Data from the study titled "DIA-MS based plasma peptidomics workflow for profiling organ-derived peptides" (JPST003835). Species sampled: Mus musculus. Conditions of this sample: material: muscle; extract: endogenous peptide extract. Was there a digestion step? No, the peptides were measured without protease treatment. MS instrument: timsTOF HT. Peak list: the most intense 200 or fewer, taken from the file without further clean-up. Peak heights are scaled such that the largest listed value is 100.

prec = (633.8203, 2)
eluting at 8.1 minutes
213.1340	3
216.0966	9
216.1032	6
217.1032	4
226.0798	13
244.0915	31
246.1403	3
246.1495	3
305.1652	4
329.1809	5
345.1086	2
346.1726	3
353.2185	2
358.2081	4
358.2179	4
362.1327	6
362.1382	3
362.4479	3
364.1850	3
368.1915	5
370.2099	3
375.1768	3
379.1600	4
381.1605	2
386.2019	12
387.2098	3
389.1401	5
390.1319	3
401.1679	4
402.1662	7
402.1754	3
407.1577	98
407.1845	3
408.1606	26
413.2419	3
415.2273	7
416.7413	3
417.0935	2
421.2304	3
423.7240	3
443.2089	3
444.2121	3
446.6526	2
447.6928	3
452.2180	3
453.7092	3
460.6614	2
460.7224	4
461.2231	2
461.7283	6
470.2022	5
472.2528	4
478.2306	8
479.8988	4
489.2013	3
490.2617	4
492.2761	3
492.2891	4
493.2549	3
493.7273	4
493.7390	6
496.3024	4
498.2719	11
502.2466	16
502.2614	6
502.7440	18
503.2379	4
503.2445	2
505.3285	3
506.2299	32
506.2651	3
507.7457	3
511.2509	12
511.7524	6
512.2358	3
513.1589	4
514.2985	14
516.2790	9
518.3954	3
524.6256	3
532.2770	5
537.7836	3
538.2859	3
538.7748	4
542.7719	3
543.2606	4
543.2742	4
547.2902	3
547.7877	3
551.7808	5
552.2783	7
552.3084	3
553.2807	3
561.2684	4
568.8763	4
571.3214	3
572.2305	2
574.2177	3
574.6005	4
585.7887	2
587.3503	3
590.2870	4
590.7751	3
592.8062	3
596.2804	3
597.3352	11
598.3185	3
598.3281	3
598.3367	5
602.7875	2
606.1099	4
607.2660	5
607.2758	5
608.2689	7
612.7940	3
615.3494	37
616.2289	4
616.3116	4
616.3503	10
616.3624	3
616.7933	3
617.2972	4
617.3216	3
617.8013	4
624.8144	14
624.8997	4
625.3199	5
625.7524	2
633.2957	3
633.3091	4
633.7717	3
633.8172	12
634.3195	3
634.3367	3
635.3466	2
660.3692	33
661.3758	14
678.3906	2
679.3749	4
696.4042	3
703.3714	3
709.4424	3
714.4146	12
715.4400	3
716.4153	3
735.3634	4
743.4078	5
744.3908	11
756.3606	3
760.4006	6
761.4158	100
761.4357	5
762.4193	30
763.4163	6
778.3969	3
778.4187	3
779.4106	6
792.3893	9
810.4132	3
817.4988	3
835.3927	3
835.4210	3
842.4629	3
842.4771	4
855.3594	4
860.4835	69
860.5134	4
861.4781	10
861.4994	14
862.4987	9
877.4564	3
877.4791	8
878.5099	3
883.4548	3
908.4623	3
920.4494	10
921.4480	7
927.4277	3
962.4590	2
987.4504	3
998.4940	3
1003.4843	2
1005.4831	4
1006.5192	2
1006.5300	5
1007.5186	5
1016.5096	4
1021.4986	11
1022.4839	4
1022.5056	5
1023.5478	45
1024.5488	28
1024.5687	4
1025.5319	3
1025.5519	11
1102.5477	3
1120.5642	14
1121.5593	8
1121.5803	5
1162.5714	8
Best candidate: NEYVTKGQTVQ
Conf.: 99%
PTMs: none; Chemical formula: C54H87N15O20; Calculated monoisotopic mass: 1265.6252 Da; Error: +0.7 ppm; Backbone bonds with an ion: 9 of 10; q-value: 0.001; Precursor neutral mass: 1265.626 Da; Order taken from the database: N1-E2
Fragment matches: 761.42 is y7, 407.16 is b3, 860.48 is y8, 1023.55 is y9, 660.37 is y6, 506.23 is b4, 244.09 is b2, 762.42 is y7 isotope, 1024.55 is y9 isotope, 408.16 is b3 isotope, 502.74 is b9-NH3 2+, 502.25 is b9-H2O 2+, 1120.56 is b10, 624.81 is precursor-H2O 2+, 661.38 is y6 isotope, 226.08 is b2-H2O, 511.25 is b9 2+, 633.82 is precursor 2+, 386.20 is internal GQTV, 744.39 is y7-NH3, 1025.55 is y9 2nd isotope, 1021.50 is b9, 920.45 is b8, 792.39 is b7, 216.10 is a2, 478.23 is a4, 1121.56 is b10 isotope, 415.23 is internal TKGQ, 921.45 is b8 isotope, 552.28 is b10-NH3 2+, 511.75 is b9 2+ isotope, 763.42 is y7 2nd isotope, 329.18 is y3-H2O, 1006.53 is y9-NH3, 551.78 is b10-H2O 2+, 389.14 is b3-H2O, 368.19 is b6 2+, 607.28 is b5, 625.32 is precursor-H2O 2+ isotope, 532.28 is y5, 743.41 is y7-H2O, 1022.51 is b9 isotope, 460.72 is b8 2+, 379.16 is a3, 735.36 is b6, 842.48 is y8-H2O, 452.22 is b8-NH3 2+, 390.13 is b3-NH3, 634.32 is precursor 2+ isotope, 489.20 is b4-NH3, 364.19 is internal YVT, 246.15 is y2, 1102.55 is b10-H2O, 461.22 is b8 2+ isotope, 503.24 is b9-NH3 2+ isotope, 1003.48 is b9-H2O